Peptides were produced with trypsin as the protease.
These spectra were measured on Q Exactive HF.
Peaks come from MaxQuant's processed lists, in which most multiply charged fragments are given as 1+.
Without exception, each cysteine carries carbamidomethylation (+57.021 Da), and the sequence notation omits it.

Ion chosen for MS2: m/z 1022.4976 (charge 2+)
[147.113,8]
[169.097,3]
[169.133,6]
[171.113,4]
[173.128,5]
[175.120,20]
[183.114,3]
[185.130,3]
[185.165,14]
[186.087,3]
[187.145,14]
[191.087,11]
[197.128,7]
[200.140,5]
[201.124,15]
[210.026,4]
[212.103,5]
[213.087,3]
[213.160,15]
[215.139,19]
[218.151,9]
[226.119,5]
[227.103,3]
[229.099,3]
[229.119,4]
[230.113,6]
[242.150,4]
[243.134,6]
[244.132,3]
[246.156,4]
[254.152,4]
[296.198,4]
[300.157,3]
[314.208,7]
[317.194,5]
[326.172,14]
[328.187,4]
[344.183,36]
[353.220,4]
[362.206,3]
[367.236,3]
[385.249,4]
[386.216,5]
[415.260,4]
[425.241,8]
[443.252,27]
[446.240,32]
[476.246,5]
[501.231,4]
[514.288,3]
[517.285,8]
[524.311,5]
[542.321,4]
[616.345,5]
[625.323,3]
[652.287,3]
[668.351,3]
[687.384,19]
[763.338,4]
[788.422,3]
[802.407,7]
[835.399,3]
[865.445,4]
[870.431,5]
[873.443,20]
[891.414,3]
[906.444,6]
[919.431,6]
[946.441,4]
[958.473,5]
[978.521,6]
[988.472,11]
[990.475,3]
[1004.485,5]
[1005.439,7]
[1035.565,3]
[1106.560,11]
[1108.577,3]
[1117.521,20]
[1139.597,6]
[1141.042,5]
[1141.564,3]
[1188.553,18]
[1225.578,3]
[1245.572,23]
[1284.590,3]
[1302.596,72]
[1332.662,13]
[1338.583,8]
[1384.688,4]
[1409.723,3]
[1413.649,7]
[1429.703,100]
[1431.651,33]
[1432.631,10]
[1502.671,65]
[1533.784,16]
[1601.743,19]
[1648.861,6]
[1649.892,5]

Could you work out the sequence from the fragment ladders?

Neutral precursor mass: 2042.981 Da, from m/z 1022.4976 at charge 2+.

From a start of water plus a proton (19.018), the y ions read from the C-terminal end:
y1 175.120: +156.102 = R
y2 246.156: +71.036 = A
y3 317.194: +71.038 = A
y4 446.240: +129.046 = E
y6 616.345: +170.105 = a gap that could be A + V, or G + L/I
y7 687.384: +71.039 = A
y8 802.407: +115.023 = D
y9 873.443: +71.036 = A
y10 988.472: +115.029 = D
y11 1117.521: +129.049 = E
y12 1188.553: +71.032 = A
y13 1245.572: +57.019 = G
y14 1302.596: +57.024 = G
y15 1431.651: +129.055 = E
y16 1502.671: +71.020 = A
y17 1601.743: +99.072 = V
Delta mass, final y ion to intact peptide (MH+): 442.24 = residues not identified by this step

b ladder from the N-terminus, baseline proton = 1.007:
b2 215.139: +214.132 = a gap that could be L/I + T
b3 344.183: +129.044 = E
b4 443.252: +99.069 = V
b5 542.321: +99.069 = V

That gives {214.132}EVVAEGGAEDADA{170.105}EAAR; these steps do not settle the rest.

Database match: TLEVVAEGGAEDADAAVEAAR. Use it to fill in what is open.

- TL: calculated 214.132, observed 214.132
- AV: calculated 170.106, observed 170.105
Peptide mass: 2042.976 Da (calculated).

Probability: 99%
Fragment assignments:
mz,ion
175.12,y1
246.16,y2
317.19,y3
446.24,y4
616.35,y6
687.38,y7
802.41,y8
873.44,y9
988.47,y10
1117.52,y11
1188.55,y12
1245.57,y13
1302.60,y14
1431.65,y15
1502.67,y16
1601.74,y17
215.14,b2
344.18,b3
443.25,b4
542.32,b5
1284.59,y14-H2O
197.13,b2-H2O
326.17,b3-H2O
425.24,b4-H2O
524.31,b5-H2O
187.15,a2
171.11,VA internal
186.09,GGA internal
201.12,EV-CO internal
229.12,EV internal
242.15,AAV internal
243.13,LE internal
300.16,VAE internal
328.19,EVV internal